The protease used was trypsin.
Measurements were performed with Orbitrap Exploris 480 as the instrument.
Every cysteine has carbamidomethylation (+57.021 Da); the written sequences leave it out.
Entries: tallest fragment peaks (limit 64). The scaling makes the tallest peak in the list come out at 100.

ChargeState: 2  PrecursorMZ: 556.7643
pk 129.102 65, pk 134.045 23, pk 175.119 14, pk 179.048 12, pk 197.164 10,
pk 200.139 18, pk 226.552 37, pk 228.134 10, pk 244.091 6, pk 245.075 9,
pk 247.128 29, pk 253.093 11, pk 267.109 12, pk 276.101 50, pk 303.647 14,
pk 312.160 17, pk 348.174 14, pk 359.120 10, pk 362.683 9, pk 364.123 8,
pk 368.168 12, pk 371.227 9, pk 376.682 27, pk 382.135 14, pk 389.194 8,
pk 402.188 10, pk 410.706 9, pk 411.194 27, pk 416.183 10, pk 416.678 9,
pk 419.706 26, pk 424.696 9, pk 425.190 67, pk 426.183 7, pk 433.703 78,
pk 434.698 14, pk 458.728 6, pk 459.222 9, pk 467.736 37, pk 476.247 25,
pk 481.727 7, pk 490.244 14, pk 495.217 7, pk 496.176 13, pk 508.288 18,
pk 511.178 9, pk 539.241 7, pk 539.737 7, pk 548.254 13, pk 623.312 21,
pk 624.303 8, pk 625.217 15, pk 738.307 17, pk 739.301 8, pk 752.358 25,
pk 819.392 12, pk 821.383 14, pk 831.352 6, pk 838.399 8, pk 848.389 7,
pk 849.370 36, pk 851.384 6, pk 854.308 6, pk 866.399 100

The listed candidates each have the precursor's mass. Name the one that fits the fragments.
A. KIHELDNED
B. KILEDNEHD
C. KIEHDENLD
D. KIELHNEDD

C, i.e. KIEHDENLD. How many b and y ions does each candidate match? 3 for A, 2 for B, 11 for C and 3 for D.

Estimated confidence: 99%
Ion assignments: 134.045 = y1; 247.128 = y2; 371.227 = b3; 508.288 = b4; 623.312 = b5; 312.160 = b5^2; 752.358 = b6; 376.682 = b6^2; 866.399 = b7; 433.703 = b7^2; 490.244 = b8^2; 854.308 = y7-NH3; 303.647 = b5-NH3^2; 368.168 = b6-NH3^2; 848.389 = b7-H2O; 849.370 = b7-NH3; 424.696 = b7-H2O^2; 425.190 = b7-NH3^2; 481.727 = b8-NH3^2; 838.399 = a7; 548.254 = prec-NH3^2; 200.139 = internal-NL-CO; 228.134 = internal-NL; 244.091 = internal-EN; 245.075 = internal-DE; 253.093 = internal-HD; 267.109 = internal-EH; 359.120 = internal-DEN; 364.123 = internal-EHD-H2O; 382.135 = internal-EHD; 495.217 = internal-IEHD; 496.176 = internal-HDEN; 511.178 = internal-EHDE